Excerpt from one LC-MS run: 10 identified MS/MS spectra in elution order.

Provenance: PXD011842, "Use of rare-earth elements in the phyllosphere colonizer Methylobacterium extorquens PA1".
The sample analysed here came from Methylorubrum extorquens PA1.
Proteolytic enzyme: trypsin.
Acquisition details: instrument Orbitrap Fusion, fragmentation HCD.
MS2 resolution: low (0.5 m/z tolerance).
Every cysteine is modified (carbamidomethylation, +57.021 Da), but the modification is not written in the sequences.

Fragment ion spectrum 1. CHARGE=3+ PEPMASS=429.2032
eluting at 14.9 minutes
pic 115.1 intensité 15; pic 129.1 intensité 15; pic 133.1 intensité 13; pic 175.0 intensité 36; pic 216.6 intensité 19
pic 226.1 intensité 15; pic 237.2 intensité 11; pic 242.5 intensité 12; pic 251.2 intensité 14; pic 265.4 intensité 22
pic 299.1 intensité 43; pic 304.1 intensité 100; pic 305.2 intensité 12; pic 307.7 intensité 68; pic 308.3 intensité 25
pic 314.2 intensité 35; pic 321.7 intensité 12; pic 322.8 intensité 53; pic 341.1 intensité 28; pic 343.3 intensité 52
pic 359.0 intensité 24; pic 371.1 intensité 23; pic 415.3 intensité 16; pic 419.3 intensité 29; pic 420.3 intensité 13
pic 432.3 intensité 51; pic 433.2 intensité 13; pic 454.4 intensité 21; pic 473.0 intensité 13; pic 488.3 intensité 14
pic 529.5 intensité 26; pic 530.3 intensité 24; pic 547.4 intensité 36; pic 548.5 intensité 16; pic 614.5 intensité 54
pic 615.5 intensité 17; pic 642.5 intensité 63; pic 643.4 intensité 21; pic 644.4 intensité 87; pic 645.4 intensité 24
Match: CDRPIPQDER
Confidence in the match: 99%
Next best: none found
Peak identities:
pic 115.1 intensité 15 (n/a); pic 129.1 intensité 15 (n/a); pic 133.1 intensité 13 (a1); pic 175.0 intensité 36 (y1); pic 216.6 intensité 19 (b3²⁺)
pic 226.1 intensité 15 (n/a); pic 237.2 intensité 11 (n/a); pic 242.5 intensité 12 (n/a); pic 251.2 intensité 14 (n/a); pic 265.4 intensité 22 (b4²⁺)
pic 299.1 intensité 43 (n/a); pic 304.1 intensité 100 (y2); pic 305.2 intensité 12 (n/a); pic 307.7 intensité 68 (n/a); pic 308.3 intensité 25 (n/a)
pic 314.2 intensité 35 (n/a); pic 321.7 intensité 12 (b5²⁺); pic 322.8 intensité 53 (y5²⁺); pic 341.1 intensité 28 (n/a); pic 343.3 intensité 52 (n/a)
pic 359.0 intensité 24 (n/a); pic 371.1 intensité 23 (n/a); pic 415.3 intensité 16 (n/a); pic 419.3 intensité 29 (y3); pic 420.3 intensité 13 (n/a)
pic 432.3 intensité 51 (b3); pic 433.2 intensité 13 (b3 M+1); pic 454.4 intensité 21 (n/a); pic 473.0 intensité 13 (n/a); pic 488.3 intensité 14 (n/a)
pic 529.5 intensité 26 (n/a); pic 530.3 intensité 24 (n/a); pic 547.4 intensité 36 (y4); pic 548.5 intensité 16 (y4 M+1); pic 614.5 intensité 54 (n/a)
pic 615.5 intensité 17 (n/a); pic 642.5 intensité 63 (b5); pic 643.4 intensité 21 (b5 M+1); pic 644.4 intensité 87 (y5); pic 645.4 intensité 24 (y5 M+1)

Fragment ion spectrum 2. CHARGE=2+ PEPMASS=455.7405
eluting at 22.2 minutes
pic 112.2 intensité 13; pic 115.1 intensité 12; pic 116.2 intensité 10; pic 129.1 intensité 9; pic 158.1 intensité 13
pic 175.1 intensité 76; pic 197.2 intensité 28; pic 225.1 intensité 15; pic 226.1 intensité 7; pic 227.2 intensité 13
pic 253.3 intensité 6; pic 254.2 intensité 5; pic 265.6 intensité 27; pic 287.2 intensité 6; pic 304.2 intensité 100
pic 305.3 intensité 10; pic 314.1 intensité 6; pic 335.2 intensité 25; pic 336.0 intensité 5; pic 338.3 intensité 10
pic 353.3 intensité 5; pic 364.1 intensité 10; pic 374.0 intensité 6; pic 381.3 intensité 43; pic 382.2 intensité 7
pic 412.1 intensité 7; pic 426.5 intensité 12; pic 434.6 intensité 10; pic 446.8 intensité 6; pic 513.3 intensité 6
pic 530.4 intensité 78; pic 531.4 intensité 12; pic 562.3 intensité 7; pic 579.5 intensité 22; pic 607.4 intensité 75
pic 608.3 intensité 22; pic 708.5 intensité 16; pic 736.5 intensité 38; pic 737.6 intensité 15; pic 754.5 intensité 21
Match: (-17.03)-QLRPEER
Confidence in the match: 99%
Next best: none found
Peak identities:
pic 112.2 intensité 13 (b1); pic 115.1 intensité 12 (n/a); pic 116.2 intensité 10 (n/a); pic 129.1 intensité 9 (n/a); pic 158.1 intensité 13 (y1-NH3)
pic 175.1 intensité 76 (y1); pic 197.2 intensité 28 (a2); pic 225.1 intensité 15 (b2); pic 226.1 intensité 7 (n/a); pic 227.2 intensité 13 (n/a)
pic 253.3 intensité 6 (n/a); pic 254.2 intensité 5 (n/a); pic 265.6 intensité 27 (y4²⁺); pic 287.2 intensité 6 (y2-NH3); pic 304.2 intensité 100 (y2)
pic 305.3 intensité 10 (n/a); pic 314.1 intensité 6 (n/a); pic 335.2 intensité 25 (n/a); pic 336.0 intensité 5 (n/a); pic 338.3 intensité 10 (n/a)
pic 353.3 intensité 5 (a3); pic 364.1 intensité 10 (n/a); pic 374.0 intensité 6 (n/a); pic 381.3 intensité 43 (b3); pic 382.2 intensité 7 (b3 M+1)
pic 412.1 intensité 7 (n/a); pic 426.5 intensité 12 (n/a); pic 434.6 intensité 10 (n/a); pic 446.8 intensité 6 (prec-H2O²⁺); pic 513.3 intensité 6 (y4-NH3)
pic 530.4 intensité 78 (y4); pic 531.4 intensité 12 (y4 M+1); pic 562.3 intensité 7 (n/a); pic 579.5 intensité 22 (n/a); pic 607.4 intensité 75 (b5)
pic 608.3 intensité 22 (b5 M+1); pic 708.5 intensité 16 (n/a); pic 736.5 intensité 38 (b6); pic 737.6 intensité 15 (b6 M+1); pic 754.5 intensité 21 (n/a)

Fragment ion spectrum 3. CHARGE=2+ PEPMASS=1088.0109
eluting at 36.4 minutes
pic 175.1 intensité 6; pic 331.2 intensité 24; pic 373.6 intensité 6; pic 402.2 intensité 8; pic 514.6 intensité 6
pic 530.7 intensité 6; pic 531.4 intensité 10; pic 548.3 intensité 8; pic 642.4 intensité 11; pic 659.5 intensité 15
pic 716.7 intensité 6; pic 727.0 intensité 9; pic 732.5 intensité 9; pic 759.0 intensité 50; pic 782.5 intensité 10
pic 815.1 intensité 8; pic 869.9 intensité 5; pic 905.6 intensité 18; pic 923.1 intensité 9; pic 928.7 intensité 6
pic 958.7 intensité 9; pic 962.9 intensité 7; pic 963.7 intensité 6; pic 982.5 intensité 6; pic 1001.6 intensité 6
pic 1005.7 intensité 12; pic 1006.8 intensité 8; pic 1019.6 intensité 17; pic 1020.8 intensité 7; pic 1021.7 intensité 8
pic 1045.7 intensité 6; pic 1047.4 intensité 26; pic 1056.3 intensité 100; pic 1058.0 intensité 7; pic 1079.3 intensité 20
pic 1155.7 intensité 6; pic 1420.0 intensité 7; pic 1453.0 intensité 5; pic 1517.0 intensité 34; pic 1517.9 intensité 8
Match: VCAAEQPPLSM(+15.99)KDGSGLENR
Confidence in the match: 90%
Next best: none found
Peak identities:
pic 175.1 intensité 6 (y1); pic 331.2 intensité 24 (b3); pic 373.6 intensité 6 (n/a); pic 402.2 intensité 8 (b4); pic 514.6 intensité 6 (n/a)
pic 530.7 intensité 6 (n/a); pic 531.4 intensité 10 (y4 or b5); pic 548.3 intensité 8 (n/a); pic 642.4 intensité 11 (b6-NH3); pic 659.5 intensité 15 (b6)
pic 716.7 intensité 6 (n/a); pic 727.0 intensité 9 (n/a); pic 732.5 intensité 9 (y7); pic 759.0 intensité 50 (y14²⁺); pic 782.5 intensité 10 (n/a)
pic 815.1 intensité 8 (n/a); pic 869.9 intensité 5 (n/a); pic 905.6 intensité 18 (n/a); pic 923.1 intensité 9 (y17²⁺); pic 928.7 intensité 6 (n/a)
pic 958.7 intensité 9 (y18²⁺ or y9-NH3); pic 962.9 intensité 7 (n/a); pic 963.7 intensité 6 (n/a); pic 982.5 intensité 6 (n/a); pic 1001.6 intensité 6 (n/a)
pic 1005.7 intensité 12 (n/a); pic 1006.8 intensité 8 (n/a); pic 1019.6 intensité 17 (n/a); pic 1020.8 intensité 7 (n/a); pic 1021.7 intensité 8 (n/a)
pic 1045.7 intensité 6 (n/a); pic 1047.4 intensité 26 (n/a); pic 1056.3 intensité 100 (n/a); pic 1058.0 intensité 7 (n/a); pic 1079.3 intensité 20 (prec-H2O²⁺)
pic 1155.7 intensité 6 (n/a); pic 1420.0 intensité 7 (y13); pic 1453.0 intensité 5 (n/a); pic 1517.0 intensité 34 (y14); pic 1517.9 intensité 8 (y14 M+1)

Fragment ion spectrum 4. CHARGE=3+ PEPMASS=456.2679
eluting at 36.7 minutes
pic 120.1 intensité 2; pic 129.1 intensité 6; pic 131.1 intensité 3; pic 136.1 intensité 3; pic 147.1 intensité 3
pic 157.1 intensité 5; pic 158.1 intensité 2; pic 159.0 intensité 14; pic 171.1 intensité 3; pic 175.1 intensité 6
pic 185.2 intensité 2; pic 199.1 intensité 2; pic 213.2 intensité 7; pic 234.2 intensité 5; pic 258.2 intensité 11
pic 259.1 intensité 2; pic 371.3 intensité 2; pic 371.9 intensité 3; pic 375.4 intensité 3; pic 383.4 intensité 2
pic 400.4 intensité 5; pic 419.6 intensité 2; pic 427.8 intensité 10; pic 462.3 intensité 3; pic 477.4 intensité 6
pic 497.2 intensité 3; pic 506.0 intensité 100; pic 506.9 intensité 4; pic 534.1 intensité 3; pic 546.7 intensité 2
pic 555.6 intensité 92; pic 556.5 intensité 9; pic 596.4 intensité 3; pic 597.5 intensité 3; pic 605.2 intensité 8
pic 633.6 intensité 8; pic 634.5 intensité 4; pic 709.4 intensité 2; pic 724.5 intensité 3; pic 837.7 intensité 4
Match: TGVVGVLQGRPGAR
Confidence in the match: 99%
Next best: none found
Peak identities:
pic 120.1 intensité 2 (n/a); pic 129.1 intensité 6 (n/a); pic 131.1 intensité 3 (a2); pic 136.1 intensité 3 (n/a); pic 147.1 intensité 3 (n/a)
pic 157.1 intensité 5 (n/a); pic 158.1 intensité 2 (n/a); pic 159.0 intensité 14 (b2); pic 171.1 intensité 3 (n/a); pic 175.1 intensité 6 (y1)
pic 185.2 intensité 2 (n/a); pic 199.1 intensité 2 (n/a); pic 213.2 intensité 7 (n/a); pic 234.2 intensité 5 (n/a); pic 258.2 intensité 11 (b3)
pic 259.1 intensité 2 (n/a); pic 371.3 intensité 2 (y7²⁺); pic 371.9 intensité 3 (n/a); pic 375.4 intensité 3 (n/a); pic 383.4 intensité 2 (n/a)
pic 400.4 intensité 5 (y4); pic 419.6 intensité 2 (n/a); pic 427.8 intensité 10 (y8²⁺); pic 462.3 intensité 3 (n/a); pic 477.4 intensité 6 (y9²⁺)
pic 497.2 intensité 3 (n/a); pic 506.0 intensité 100 (y10²⁺); pic 506.9 intensité 4 (n/a); pic 534.1 intensité 3 (n/a); pic 546.7 intensité 2 (n/a)
pic 555.6 intensité 92 (y11²⁺); pic 556.5 intensité 9 (n/a); pic 596.4 intensité 3 (n/a); pic 597.5 intensité 3 (n/a); pic 605.2 intensité 8 (y12²⁺)
pic 633.6 intensité 8 (y13²⁺); pic 634.5 intensité 4 (n/a); pic 709.4 intensité 2 (n/a); pic 724.5 intensité 3 (n/a); pic 837.7 intensité 4 (n/a)

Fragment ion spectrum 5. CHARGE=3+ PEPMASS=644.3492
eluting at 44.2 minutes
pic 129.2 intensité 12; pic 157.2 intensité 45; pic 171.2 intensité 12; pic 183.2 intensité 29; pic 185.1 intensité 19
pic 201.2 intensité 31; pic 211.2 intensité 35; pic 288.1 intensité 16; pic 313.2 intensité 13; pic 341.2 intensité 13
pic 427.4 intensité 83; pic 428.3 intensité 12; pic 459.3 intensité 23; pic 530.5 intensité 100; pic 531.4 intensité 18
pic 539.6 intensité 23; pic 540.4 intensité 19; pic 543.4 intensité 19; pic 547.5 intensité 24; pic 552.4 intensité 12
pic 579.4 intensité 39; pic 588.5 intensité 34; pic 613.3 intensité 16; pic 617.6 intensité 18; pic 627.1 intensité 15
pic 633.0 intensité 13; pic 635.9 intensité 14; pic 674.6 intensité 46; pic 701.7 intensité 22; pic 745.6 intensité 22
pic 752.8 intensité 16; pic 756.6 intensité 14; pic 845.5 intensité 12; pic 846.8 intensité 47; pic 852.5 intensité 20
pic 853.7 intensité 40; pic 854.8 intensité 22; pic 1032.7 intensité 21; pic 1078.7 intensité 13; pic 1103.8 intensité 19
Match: EVAKHPETGEPILANLGR
Confidence in the match: 90%
Next best: none found
Peak identities:
pic 129.2 intensité 12 (n/a); pic 157.2 intensité 45 (y1-H2O); pic 171.2 intensité 12 (n/a); pic 183.2 intensité 29 (n/a); pic 185.1 intensité 19 (n/a)
pic 201.2 intensité 31 (a2); pic 211.2 intensité 35 (b2-H2O); pic 288.1 intensité 16 (n/a); pic 313.2 intensité 13 (n/a); pic 341.2 intensité 13 (n/a)
pic 427.4 intensité 83 (y8²⁺); pic 428.3 intensité 12 (n/a); pic 459.3 intensité 23 (y4); pic 530.5 intensité 100 (y5); pic 531.4 intensité 18 (y5 M+1)
pic 539.6 intensité 23 (n/a); pic 540.4 intensité 19 (n/a); pic 543.4 intensité 19 (n/a); pic 547.5 intensité 24 (b5-H2O); pic 552.4 intensité 12 (n/a)
pic 579.4 intensité 39 (b11-H2O²⁺); pic 588.5 intensité 34 (b11²⁺); pic 613.3 intensité 16 (n/a); pic 617.6 intensité 18 (n/a); pic 627.1 intensité 15 (n/a)
pic 633.0 intensité 13 (n/a); pic 635.9 intensité 14 (n/a); pic 674.6 intensité 46 (n/a); pic 701.7 intensité 22 (b13²⁺); pic 745.6 intensité 22 (n/a)
pic 752.8 intensité 16 (y14²⁺); pic 756.6 intensité 14 (y7); pic 845.5 intensité 12 (n/a); pic 846.8 intensité 47 (n/a); pic 852.5 intensité 20 (y16²⁺)
pic 853.7 intensité 40 (y8); pic 854.8 intensité 22 (y8 M+1); pic 1032.7 intensité 21 (n/a); pic 1078.7 intensité 13 (b10); pic 1103.8 intensité 19 (n/a)

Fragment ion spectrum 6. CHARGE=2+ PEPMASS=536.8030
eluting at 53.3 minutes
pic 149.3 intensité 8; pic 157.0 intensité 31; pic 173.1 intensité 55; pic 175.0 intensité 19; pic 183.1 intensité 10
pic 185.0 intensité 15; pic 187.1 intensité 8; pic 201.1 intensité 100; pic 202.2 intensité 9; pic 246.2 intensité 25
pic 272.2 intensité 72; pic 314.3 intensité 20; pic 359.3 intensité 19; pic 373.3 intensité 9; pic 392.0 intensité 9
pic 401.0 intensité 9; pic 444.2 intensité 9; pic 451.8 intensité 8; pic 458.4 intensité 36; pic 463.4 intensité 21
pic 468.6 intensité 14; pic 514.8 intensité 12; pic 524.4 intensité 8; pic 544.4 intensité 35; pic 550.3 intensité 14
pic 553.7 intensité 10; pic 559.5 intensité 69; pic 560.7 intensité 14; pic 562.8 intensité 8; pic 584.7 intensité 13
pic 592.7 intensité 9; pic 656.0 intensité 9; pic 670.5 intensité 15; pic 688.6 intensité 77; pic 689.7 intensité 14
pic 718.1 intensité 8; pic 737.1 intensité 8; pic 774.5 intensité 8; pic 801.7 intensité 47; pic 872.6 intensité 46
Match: AEALETVLAR
Confidence in the match: 99%
Next best: none found
Peak identities:
pic 149.3 intensité 8 (n/a); pic 157.0 intensité 31 (n/a); pic 173.1 intensité 55 (a2); pic 175.0 intensité 19 (n/a); pic 183.1 intensité 10 (b2-H2O)
pic 185.0 intensité 15 (n/a); pic 187.1 intensité 8 (n/a); pic 201.1 intensité 100 (b2); pic 202.2 intensité 9 (n/a); pic 246.2 intensité 25 (y2)
pic 272.2 intensité 72 (b3); pic 314.3 intensité 20 (n/a); pic 359.3 intensité 19 (y3); pic 373.3 intensité 9 (n/a); pic 392.0 intensité 9 (n/a)
pic 401.0 intensité 9 (n/a); pic 444.2 intensité 9 (n/a); pic 451.8 intensité 8 (n/a); pic 458.4 intensité 36 (y4); pic 463.4 intensité 21 (n/a)
pic 468.6 intensité 14 (n/a); pic 514.8 intensité 12 (n/a); pic 524.4 intensité 8 (n/a); pic 544.4 intensité 35 (n/a); pic 550.3 intensité 14 (n/a)
pic 553.7 intensité 10 (n/a); pic 559.5 intensité 69 (y5); pic 560.7 intensité 14 (y5 M+1); pic 562.8 intensité 8 (n/a); pic 584.7 intensité 13 (n/a)
pic 592.7 intensité 9 (n/a); pic 656.0 intensité 9 (n/a); pic 670.5 intensité 15 (y6-H2O); pic 688.6 intensité 77 (y6); pic 689.7 intensité 14 (y6 M+1)
pic 718.1 intensité 8 (n/a); pic 737.1 intensité 8 (n/a); pic 774.5 intensité 8 (n/a); pic 801.7 intensité 47 (y7); pic 872.6 intensité 46 (y8)

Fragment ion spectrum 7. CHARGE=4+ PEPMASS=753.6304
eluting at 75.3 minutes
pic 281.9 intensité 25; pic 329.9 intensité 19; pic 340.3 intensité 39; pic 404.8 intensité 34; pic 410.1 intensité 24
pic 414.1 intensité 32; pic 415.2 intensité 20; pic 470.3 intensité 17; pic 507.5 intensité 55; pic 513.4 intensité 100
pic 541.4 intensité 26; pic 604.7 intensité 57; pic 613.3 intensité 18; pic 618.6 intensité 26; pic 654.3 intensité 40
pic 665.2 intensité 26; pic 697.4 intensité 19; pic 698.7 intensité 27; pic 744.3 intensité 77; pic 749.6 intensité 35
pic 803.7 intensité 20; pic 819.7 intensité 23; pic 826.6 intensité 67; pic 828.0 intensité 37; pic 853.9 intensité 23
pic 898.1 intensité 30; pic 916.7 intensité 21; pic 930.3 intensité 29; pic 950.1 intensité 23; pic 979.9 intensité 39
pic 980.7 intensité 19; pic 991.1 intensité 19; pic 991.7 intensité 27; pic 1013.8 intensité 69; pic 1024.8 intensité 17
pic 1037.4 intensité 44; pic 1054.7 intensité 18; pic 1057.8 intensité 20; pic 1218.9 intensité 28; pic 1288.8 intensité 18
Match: RAGIDPSEIDYINAHGTSTPLGDELELK
Confidence in the match: 90%
Next best: none found
Peak identities:
pic 281.9 intensité 25 (n/a); pic 329.9 intensité 19 (n/a); pic 340.3 intensité 39 (n/a); pic 404.8 intensité 34 (n/a); pic 410.1 intensité 24 (n/a)
pic 414.1 intensité 32 (b8²⁺); pic 415.2 intensité 20 (n/a); pic 470.3 intensité 17 (b9²⁺); pic 507.5 intensité 55 (y9²⁺); pic 513.4 intensité 100 (b5)
pic 541.4 intensité 26 (n/a); pic 604.7 intensité 57 (b17³⁺); pic 613.3 intensité 18 (y5-H2O); pic 618.6 intensité 26 (n/a); pic 654.3 intensité 40 (n/a)
pic 665.2 intensité 26 (n/a); pic 697.4 intensité 19 (b7); pic 698.7 intensité 27 (n/a); pic 744.3 intensité 77 (n/a); pic 749.6 intensité 35 (n/a)
pic 803.7 intensité 20 (y7); pic 819.7 intensité 23 (n/a); pic 826.6 intensité 67 (b8); pic 828.0 intensité 37 (n/a); pic 853.9 intensité 23 (n/a)
pic 898.1 intensité 30 (y17²⁺); pic 916.7 intensité 21 (y8); pic 930.3 intensité 29 (n/a); pic 950.1 intensité 23 (n/a); pic 979.9 intensité 39 (y18²⁺)
pic 980.7 intensité 19 (n/a); pic 991.1 intensité 19 (b19-H2O²⁺); pic 991.7 intensité 27 (n/a); pic 1013.8 intensité 69 (y9); pic 1024.8 intensité 17 (n/a)
pic 1037.4 intensité 44 (y19²⁺); pic 1054.7 intensité 18 (b10); pic 1057.8 intensité 20 (n/a); pic 1218.9 intensité 28 (n/a); pic 1288.8 intensité 18 (n/a)

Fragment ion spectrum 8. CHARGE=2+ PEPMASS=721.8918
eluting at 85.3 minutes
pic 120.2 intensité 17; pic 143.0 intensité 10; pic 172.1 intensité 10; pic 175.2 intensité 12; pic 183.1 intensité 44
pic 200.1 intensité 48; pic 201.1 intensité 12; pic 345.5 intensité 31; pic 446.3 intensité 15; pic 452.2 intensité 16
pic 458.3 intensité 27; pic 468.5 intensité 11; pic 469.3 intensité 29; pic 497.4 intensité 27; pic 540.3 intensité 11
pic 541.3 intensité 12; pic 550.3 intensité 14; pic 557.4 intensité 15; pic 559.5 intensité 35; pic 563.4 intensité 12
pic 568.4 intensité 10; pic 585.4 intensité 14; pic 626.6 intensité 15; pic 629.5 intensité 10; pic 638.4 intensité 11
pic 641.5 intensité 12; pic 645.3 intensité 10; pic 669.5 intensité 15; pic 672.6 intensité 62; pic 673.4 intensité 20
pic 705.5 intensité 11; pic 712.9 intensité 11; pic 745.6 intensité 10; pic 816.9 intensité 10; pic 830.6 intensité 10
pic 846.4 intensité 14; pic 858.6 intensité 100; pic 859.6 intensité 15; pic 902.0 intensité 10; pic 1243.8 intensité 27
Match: AQGDNVWLTLGLR
Confidence in the match: 99%
Next best: none found
Peak identities:
pic 120.2 intensité 17 (n/a); pic 143.0 intensité 10 (n/a); pic 172.1 intensité 10 (a2); pic 175.2 intensité 12 (y1); pic 183.1 intensité 44 (b2-NH3)
pic 200.1 intensité 48 (b2); pic 201.1 intensité 12 (n/a); pic 345.5 intensité 31 (y3); pic 446.3 intensité 15 (n/a); pic 452.2 intensité 16 (n/a)
pic 458.3 intensité 27 (y4 or a5); pic 468.5 intensité 11 (n/a); pic 469.3 intensité 29 (b5-NH3); pic 497.4 intensité 27 (n/a); pic 540.3 intensité 11 (n/a)
pic 541.3 intensité 12 (n/a); pic 550.3 intensité 14 (n/a); pic 557.4 intensité 15 (n/a); pic 559.5 intensité 35 (y5); pic 563.4 intensité 12 (n/a)
pic 568.4 intensité 10 (b6-NH3); pic 585.4 intensité 14 (b6); pic 626.6 intensité 15 (n/a); pic 629.5 intensité 10 (n/a); pic 638.4 intensité 11 (n/a)
pic 641.5 intensité 12 (n/a); pic 645.3 intensité 10 (n/a); pic 669.5 intensité 15 (n/a); pic 672.6 intensité 62 (y6); pic 673.4 intensité 20 (y6 M+1)
pic 705.5 intensité 11 (n/a); pic 712.9 intensité 11 (prec-H2O²⁺); pic 745.6 intensité 10 (n/a); pic 816.9 intensité 10 (n/a); pic 830.6 intensité 10 (n/a)
pic 846.4 intensité 14 (n/a); pic 858.6 intensité 100 (y7); pic 859.6 intensité 15 (y7 M+1); pic 902.0 intensité 10 (n/a); pic 1243.8 intensité 27 (y11)

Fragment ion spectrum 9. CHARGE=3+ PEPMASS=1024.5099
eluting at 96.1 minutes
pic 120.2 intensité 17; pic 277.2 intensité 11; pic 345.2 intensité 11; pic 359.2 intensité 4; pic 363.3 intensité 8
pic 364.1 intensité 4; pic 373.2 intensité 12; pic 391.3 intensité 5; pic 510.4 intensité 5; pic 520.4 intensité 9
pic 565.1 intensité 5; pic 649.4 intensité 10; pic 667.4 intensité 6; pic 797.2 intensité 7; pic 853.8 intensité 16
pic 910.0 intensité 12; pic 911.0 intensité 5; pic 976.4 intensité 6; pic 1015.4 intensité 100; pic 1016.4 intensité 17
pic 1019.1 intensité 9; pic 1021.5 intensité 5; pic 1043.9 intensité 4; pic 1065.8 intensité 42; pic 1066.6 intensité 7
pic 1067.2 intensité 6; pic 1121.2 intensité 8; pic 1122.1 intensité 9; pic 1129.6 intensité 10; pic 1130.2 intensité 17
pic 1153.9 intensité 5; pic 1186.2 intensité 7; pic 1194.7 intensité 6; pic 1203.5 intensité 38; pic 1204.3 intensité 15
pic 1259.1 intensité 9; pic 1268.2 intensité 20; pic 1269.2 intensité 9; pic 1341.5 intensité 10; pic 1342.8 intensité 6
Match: EGGFFEFQTPILTASSPEGARDYLVPSR
Confidence in the match: 90%
Next best: none found
Peak identities:
pic 120.2 intensité 17 (imm(F)); pic 277.2 intensité 11 (n/a); pic 345.2 intensité 11 (n/a); pic 359.2 intensité 4 (y3); pic 363.3 intensité 8 (a4)
pic 364.1 intensité 4 (n/a); pic 373.2 intensité 12 (b4-H2O); pic 391.3 intensité 5 (b4); pic 510.4 intensité 5 (a5); pic 520.4 intensité 9 (b5-H2O)
pic 565.1 intensité 5 (n/a); pic 649.4 intensité 10 (b6-H2O); pic 667.4 intensité 6 (b6); pic 797.2 intensité 7 (n/a); pic 853.8 intensité 16 (y16²⁺)
pic 910.0 intensité 12 (y17²⁺); pic 911.0 intensité 5 (n/a); pic 976.4 intensité 6 (n/a); pic 1015.4 intensité 100 (y19²⁺); pic 1016.4 intensité 17 (n/a)
pic 1019.1 intensité 9 (n/a); pic 1021.5 intensité 5 (n/a); pic 1043.9 intensité 4 (n/a); pic 1065.8 intensité 42 (y20²⁺); pic 1066.6 intensité 7 (n/a)
pic 1067.2 intensité 6 (n/a); pic 1121.2 intensité 8 (n/a); pic 1122.1 intensité 9 (n/a); pic 1129.6 intensité 10 (y21²⁺); pic 1130.2 intensité 17 (n/a)
pic 1153.9 intensité 5 (n/a); pic 1186.2 intensité 7 (n/a); pic 1194.7 intensité 6 (n/a); pic 1203.5 intensité 38 (y22²⁺); pic 1204.3 intensité 15 (n/a)
pic 1259.1 intensité 9 (y23-H2O²⁺ or y23-NH3²⁺); pic 1268.2 intensité 20 (n/a); pic 1269.2 intensité 9 (n/a); pic 1341.5 intensité 10 (y24²⁺ or y12-H2O); pic 1342.8 intensité 6 (n/a)

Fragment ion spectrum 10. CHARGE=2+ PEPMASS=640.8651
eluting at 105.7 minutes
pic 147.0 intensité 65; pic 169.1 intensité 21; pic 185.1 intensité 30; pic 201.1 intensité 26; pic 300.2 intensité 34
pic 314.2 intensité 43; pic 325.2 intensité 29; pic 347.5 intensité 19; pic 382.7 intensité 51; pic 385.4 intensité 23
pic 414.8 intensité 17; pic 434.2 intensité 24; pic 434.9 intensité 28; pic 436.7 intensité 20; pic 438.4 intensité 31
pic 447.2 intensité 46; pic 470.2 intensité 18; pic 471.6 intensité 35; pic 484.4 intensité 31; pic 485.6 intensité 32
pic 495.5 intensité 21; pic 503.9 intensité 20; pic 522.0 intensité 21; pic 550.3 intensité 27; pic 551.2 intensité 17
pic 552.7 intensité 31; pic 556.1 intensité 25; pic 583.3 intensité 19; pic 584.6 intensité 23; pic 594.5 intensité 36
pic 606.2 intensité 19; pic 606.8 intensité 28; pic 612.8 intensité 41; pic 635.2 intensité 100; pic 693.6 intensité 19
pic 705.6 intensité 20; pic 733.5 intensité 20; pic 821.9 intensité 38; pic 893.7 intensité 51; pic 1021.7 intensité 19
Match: GAPVLNAVVAELAG
Confidence in the match: 90%
Next best: none found
Peak identities:
pic 147.0 intensité 65 (y2); pic 169.1 intensité 21 (n/a); pic 185.1 intensité 30 (n/a); pic 201.1 intensité 26 (n/a); pic 300.2 intensité 34 (n/a)
pic 314.2 intensité 43 (n/a); pic 325.2 intensité 29 (b4); pic 347.5 intensité 19 (n/a); pic 382.7 intensité 51 (n/a); pic 385.4 intensité 23 (n/a)
pic 414.8 intensité 17 (n/a); pic 434.2 intensité 24 (n/a); pic 434.9 intensité 28 (n/a); pic 436.7 intensité 20 (n/a); pic 438.4 intensité 31 (b5)
pic 447.2 intensité 46 (n/a); pic 470.2 intensité 18 (n/a); pic 471.6 intensité 35 (n/a); pic 484.4 intensité 31 (n/a); pic 485.6 intensité 32 (n/a)
pic 495.5 intensité 21 (n/a); pic 503.9 intensité 20 (n/a); pic 522.0 intensité 21 (n/a); pic 550.3 intensité 27 (n/a); pic 551.2 intensité 17 (n/a)
pic 552.7 intensité 31 (n/a); pic 556.1 intensité 25 (n/a); pic 583.3 intensité 19 (n/a); pic 584.6 intensité 23 (n/a); pic 594.5 intensité 36 (n/a)
pic 606.2 intensité 19 (n/a); pic 606.8 intensité 28 (n/a); pic 612.8 intensité 41 (n/a); pic 635.2 intensité 100 (n/a); pic 693.6 intensité 19 (n/a)
pic 705.6 intensité 20 (n/a); pic 733.5 intensité 20 (n/a); pic 821.9 intensité 38 (n/a); pic 893.7 intensité 51 (n/a); pic 1021.7 intensité 19 (b11)